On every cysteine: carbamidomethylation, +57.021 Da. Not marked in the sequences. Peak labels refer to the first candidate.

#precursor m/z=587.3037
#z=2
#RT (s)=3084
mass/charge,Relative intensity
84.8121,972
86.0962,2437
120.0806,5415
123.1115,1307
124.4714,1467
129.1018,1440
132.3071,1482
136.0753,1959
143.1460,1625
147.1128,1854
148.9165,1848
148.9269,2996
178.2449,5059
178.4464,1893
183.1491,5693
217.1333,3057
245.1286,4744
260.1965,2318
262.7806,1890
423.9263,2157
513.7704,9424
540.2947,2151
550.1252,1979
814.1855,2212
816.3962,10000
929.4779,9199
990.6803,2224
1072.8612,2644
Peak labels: 86.0962 is imm(L/I) | 120.0806 is imm(F) | 129.1018 is y1-H2O | 136.0753 is imm(Y) | 147.1128 is y1 | 217.1333 is a2 | 245.1286 is b2 | 260.1965 is y2 | 513.7704 is y8²⁺ | 816.3962 is y6 | 929.4779 is y7
Putative peptide: FPIMDFYLK
Est. probability: 99%
PTMs: none | Monoisotopic mass: 1172.5940 Da | Precursor mass error: -1.0 ppm

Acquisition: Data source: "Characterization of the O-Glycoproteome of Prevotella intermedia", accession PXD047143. The sample is from Prevotella intermedia ATCC 25611 = DSM 20706. Sample conditions: strain: ATCC 25611. Protein cleavage by trypsin. Measured on Orbitrap Fusion Lumos.